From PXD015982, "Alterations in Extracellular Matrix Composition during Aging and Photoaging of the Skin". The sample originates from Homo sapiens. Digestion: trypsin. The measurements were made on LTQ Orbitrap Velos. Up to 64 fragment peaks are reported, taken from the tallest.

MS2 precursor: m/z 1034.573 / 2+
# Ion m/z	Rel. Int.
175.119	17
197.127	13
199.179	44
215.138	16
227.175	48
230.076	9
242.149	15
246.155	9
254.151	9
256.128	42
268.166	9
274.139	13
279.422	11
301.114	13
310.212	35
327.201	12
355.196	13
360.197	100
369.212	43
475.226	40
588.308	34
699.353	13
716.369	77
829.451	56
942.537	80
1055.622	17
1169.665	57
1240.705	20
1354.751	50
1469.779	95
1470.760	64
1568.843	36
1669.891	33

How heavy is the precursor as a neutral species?
2067.131 Da, which is the difference m/z − 1.00728 multiplied by 2.

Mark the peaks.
{"175.119": "y1", "246.155": "y2", "360.197": "y3", "475.226": "y4", "588.308": "y5", "716.369": "y6", "829.451": "y7", "942.537": "y8", "1055.622": "y9", "1169.665": "y10", "1240.705": "y11", "1354.751": "y12", "1469.779": "y13", "1568.843": "y14", "1669.891": "y15", "227.175": "b2", "699.353": "y6-NH3", "310.212": "b3-H2O", "199.179": "a2", "197.127": "internal LT-H2O", "215.138": "internal LT", "230.076": "internal DN", "242.149": "internal LQ", "256.128": "internal TAT-H2O", "274.139": "internal TAT", "301.114": "internal DNA"}

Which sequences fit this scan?
* ILTATVDNANILLQIDNAR (99%)

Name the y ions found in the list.
y1, y2, y3, y4, y5, y6, y7, y8, y9, y10, y11, y12, y13, y14 and y15.

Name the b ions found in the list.
b2.

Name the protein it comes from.
Keratin, type I cytoskeletal 17 (KRT17, Q04695), residues 145 to 163.

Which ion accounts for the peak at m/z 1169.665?
m/z 1169.665: y10, the last 10 residues (NILLQIDNAR), charge 1+.